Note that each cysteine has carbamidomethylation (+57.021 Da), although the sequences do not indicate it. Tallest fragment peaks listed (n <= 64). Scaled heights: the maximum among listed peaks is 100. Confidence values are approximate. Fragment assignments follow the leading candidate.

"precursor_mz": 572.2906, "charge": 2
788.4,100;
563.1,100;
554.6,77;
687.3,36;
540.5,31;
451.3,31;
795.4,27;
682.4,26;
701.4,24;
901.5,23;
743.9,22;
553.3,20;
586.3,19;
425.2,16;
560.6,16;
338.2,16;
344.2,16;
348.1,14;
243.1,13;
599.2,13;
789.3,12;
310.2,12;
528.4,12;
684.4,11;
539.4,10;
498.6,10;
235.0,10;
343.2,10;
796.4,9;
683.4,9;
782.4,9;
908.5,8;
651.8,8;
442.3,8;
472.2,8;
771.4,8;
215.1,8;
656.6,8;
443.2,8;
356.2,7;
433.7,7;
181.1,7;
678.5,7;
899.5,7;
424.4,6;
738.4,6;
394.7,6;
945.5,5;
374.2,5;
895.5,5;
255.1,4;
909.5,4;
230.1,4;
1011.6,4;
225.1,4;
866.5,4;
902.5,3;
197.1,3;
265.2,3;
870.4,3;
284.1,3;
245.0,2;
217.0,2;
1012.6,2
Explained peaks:
ion	m/z
y1 +R[+6.0201]	181.1
y2 +Y	344.2
y3 +Q	472.2
y4 +N	586.3
y5 +D	701.4
y6 +S	788.4
y6++	394.7
y7 +I	901.5
y7++	451.3
b2 +EL	243.1
b3 +I	356.2
b4 +S	443.2
y6-NH3	771.4
b2-H2O	225.1
b3-H2O	338.2
b4-H2O	425.2
b7-H2O	782.4
b8-H2O	945.5
a2	215.1
precursor-H2O++	563.1
y6 iso1	789.3
y7 iso1	902.5
Top hit: ELISDNQYR[+6.0201] (confidence 0.99)
Chemical formula: C42[13C]6H76N14O18; Monoisotopic mass: 1142.5663 Da; Mass error: +0.3 ppm; Share of listed intensity explained: 47%; Protein: DNA replication licensing factor MCM3 (MCM3, P25205); Protein's organism: Homo sapiens

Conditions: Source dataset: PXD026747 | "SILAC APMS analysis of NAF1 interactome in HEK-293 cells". Sample species: Homo sapiens. Conditions of this sample: strain: Flp-In T-REx 293; material: cells; time: 3 h induction. Proteolysis: trypsin. Instrument = LTQ Orbitrap Elite. Fragment tolerance: 0.5 m/z.